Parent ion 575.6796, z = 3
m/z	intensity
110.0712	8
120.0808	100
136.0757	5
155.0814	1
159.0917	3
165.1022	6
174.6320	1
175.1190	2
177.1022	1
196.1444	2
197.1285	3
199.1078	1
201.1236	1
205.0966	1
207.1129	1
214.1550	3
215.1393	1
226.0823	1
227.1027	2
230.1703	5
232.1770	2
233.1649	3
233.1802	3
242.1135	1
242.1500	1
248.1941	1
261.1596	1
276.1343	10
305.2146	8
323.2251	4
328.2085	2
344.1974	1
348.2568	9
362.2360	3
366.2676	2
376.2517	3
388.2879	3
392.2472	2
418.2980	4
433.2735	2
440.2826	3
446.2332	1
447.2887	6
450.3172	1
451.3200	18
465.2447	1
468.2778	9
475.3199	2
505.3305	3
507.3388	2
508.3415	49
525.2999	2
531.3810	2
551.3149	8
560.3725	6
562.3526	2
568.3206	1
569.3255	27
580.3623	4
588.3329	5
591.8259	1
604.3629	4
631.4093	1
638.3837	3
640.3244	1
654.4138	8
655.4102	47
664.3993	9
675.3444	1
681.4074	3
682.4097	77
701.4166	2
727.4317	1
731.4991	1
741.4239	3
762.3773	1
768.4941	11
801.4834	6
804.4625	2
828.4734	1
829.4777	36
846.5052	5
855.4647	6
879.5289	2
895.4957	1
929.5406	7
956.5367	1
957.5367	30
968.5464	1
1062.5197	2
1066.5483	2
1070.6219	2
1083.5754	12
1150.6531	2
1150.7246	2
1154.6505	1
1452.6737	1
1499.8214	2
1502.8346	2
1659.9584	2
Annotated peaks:
- 451.3200: y1
- 508.3415: y2
- 655.4102: y3
- 328.2085: y3^2
- 768.4941: y4
- 468.2778: b1
- 569.3255: b2
- 682.4097: b3
- 829.4777: b4
- 957.5367: b5
- 1070.6219: b6
- 638.3837: y3-17
- 879.5289: y5-17
- 551.3149: b2-18
- 664.3993: b3-18
- 440.2826: a1
- 654.4138: a3
- 801.4834: a4
- 929.5406: a5
- 177.1022: internal FG-28
- 197.1285: internal TL-18
- 205.0966: internal FG
- 214.1550: internal QI-28
- 215.1393: internal TL
- 233.1649: internal LF-28
- 242.1500: internal QI
- 261.1596: internal LF
- 276.1343: internal FQ
- 120.0808: F immonium
- 136.0757: Y immonium
- 305.2146: tag ion
ID: (+304.21)-YTLFQIFGK(+304.21) (confident)
Precursor mass error: +0.7 ppm; Intensity explained: 73%; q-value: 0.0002; Observed mass: 1724.017 Da; Stretches of unproven order: none

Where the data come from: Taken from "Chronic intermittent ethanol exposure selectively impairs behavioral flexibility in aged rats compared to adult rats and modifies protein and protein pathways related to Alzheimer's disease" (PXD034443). This one is from Rattus norvegicus. The sample: material: hippocampus; time: aged (70 weeks old at start); tmt mix: ethanol gavage and water gavage rats; fraction: 8. The digest was prepared with trypsin. Spectra were acquired on Q Exactive HF.